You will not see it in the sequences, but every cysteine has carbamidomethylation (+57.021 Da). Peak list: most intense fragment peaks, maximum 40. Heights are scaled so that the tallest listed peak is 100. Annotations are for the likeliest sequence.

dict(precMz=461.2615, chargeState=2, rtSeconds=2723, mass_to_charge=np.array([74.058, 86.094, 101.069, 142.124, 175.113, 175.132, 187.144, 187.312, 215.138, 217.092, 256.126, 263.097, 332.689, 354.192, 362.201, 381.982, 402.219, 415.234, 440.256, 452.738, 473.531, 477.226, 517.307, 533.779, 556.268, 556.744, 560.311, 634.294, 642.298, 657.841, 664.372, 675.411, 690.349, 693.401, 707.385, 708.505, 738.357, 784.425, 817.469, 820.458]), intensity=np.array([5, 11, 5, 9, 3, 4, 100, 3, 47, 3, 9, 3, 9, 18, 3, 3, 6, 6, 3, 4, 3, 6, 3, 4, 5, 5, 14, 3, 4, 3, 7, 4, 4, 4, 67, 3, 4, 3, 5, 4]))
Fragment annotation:
560.311 → y4
707.385 → y5 +F
354.192 → y5 2+
820.458 → y6 +I
215.138 → b2 +TI
362.201 → b3 +F
477.226 → b4 +D
690.349 → y5-NH3
402.219 → y6-NH3 2+
74.058 → a1
187.144 → a2
452.738 → parent-NH3 2+
86.094 → immonium L/I
Assignment: TIFDVK(carb)R (strong)
Calculated monoisotopic mass: 920.5080 Da; Matched intensity: 71%; Bonds covered: 4 of 6; Protein: Luminal-binding protein 5 (L484_007819, W9RWI9); Order taken from the database: V5-R7

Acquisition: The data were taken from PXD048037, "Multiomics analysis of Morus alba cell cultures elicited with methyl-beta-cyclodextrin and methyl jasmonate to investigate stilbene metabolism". Organism(s): Morus alba. Sample conditions: material: suspension culture cells; extract: total protein, phenol extraction, tryptic digest. enzyme=trypsin. MS/MS on 6550 iFunnel Q-TOF LC/MS, fragmentation by CID.